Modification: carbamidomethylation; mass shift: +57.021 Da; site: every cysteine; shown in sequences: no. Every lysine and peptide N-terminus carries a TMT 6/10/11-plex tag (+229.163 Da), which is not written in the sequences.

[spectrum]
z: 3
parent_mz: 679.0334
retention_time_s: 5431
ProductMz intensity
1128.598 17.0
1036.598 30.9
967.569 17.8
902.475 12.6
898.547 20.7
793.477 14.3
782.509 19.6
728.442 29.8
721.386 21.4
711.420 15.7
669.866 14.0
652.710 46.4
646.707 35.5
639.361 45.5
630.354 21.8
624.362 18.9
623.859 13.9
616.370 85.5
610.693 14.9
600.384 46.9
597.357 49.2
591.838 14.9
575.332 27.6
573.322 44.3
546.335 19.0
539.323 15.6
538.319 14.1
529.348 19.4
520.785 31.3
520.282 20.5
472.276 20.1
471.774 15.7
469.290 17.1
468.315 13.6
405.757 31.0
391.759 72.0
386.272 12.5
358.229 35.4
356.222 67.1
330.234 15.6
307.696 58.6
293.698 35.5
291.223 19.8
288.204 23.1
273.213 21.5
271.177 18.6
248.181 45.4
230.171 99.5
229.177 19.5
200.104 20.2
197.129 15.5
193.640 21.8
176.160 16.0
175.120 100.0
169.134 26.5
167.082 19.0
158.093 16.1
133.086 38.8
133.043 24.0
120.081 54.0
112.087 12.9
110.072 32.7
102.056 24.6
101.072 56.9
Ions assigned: 175.12 [y1 +R]; 288.20 [y2 +L]; 529.35 [y4 +QI]; 600.38 [y5 +A]; 728.44 [y6 +Q]; 898.55 [y8 +GL]; 386.27 [b1 +R]; 193.64 [b1++]; 307.70 [b3++ +VE]; 356.22 [b4++ +P]; 405.76 [b5++ +V]; 158.09 [y1-NH3]; 271.18 [y2-NH3]; 711.42 [y6-NH3]; 967.57 [y9-H3PO4]; 468.32 [b2-NH3]; 597.36 [b3-NH3]; 793.48 [b5-NH3]; 520.28 [b7-H3PO4++]; 101.07 [immonium Q]; 102.06 [immonium E]; 112.09 [immonium R-NH3]; 133.04 [immonium C(cam)]; 230.17 [intact tag]
Sequences that fit: {"RVEPVCS(+79.97)GLQAQILR": "99%"}
Formula: C81[13C]4H149N25[15N]O27PS
Monoisotopic mass: 2034.0648 Da
Neutral mass: 2034.078 Da
Order not shown by the fragments: V2-E3, C6-S7, G8-L9, Q12-I13

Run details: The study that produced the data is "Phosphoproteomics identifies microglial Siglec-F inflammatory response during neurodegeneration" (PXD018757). Organism: Mus musculus. Conditions of this sample: method: TMT labelled, phosphopeptide enrichment, LC-MS/MS. Protease for the digest: trypsin. The fragments were produced by HCD.